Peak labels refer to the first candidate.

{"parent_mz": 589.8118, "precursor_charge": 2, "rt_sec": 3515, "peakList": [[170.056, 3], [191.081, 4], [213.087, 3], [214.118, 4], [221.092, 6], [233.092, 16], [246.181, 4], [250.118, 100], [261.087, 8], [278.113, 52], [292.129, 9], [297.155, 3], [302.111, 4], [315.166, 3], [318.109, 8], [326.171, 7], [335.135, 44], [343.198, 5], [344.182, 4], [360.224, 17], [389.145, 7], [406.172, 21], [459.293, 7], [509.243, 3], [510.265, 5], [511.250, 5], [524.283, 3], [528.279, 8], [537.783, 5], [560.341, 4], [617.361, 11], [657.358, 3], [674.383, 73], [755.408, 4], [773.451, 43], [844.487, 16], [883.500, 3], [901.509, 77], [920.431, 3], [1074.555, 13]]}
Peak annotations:
ion	m/z
y2	246.181
y3	360.224
y4	459.293
y5	560.341
y6	617.361
y7	674.383
y8	773.451
y9	844.487
y10	901.509
b2	278.113
b3	335.135
b4	406.172
y3-NH3	343.198
y7-NH3	657.358
y10-H2O	883.500
b2-NH3	261.087
b3-NH3	318.109
b4-NH3	389.145
a2	250.118
VN internal	214.118
YG internal	221.092
YGA internal	292.129
TVN-H2O internal	297.155
TVN internal	315.166
Proposed peptide: NYGAVGGTVNVK
Chance of being right: 0.99
Competing matches: nothing close
Modifications: none
Precursor error: -0.1 ppm
Backbone bonds with an ion: 9 of 11
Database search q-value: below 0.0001
Protein match: Outer membrane protein c (oprC, O66812)
Residues: 122-133
Neutral mass: 1177.609 Da

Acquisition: This sample is of Aquifex aeolicus origin. Experimental condition: strain: VF5; material: cells; medium: SME mineral medium with thiosulfate under H2/CO2; time: late exponential phase; extract: total protein extract (5% SDS), S-Trap digestion. The digest was prepared with trypsin. Spectra were recorded on Q Exactive using HCD fragmentation.